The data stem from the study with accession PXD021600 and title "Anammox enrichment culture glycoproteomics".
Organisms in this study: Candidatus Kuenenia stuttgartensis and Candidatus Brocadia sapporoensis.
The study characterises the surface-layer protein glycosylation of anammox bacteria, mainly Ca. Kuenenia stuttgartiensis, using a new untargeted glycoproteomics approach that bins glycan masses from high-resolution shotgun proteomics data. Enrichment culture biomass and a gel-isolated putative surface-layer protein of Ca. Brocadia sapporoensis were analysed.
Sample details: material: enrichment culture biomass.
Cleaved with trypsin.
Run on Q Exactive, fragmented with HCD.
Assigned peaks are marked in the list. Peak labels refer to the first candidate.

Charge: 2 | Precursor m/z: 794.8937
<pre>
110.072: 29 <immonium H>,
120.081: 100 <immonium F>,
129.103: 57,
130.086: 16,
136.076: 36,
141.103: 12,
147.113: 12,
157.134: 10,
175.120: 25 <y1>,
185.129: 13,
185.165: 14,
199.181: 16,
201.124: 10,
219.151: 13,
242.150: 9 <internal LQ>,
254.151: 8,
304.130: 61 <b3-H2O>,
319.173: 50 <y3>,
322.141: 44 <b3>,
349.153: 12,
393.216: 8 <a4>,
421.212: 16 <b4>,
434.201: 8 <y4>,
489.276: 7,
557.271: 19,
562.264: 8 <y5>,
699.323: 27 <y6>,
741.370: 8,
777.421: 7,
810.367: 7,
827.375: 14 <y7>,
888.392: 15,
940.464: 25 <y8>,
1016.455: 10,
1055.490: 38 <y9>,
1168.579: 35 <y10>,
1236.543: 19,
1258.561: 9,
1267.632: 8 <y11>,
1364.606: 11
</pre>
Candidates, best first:
1. SSFVIDLQHQDGSR (prob. 0.99)
Mods: none
Precursor mass error: +5.5 ppm
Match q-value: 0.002
Precursor neutral mass: 1587.773 Da
Specificity: one end was not made by the enzyme
Order not fixed by the main ion series: S1-F3, G12-S13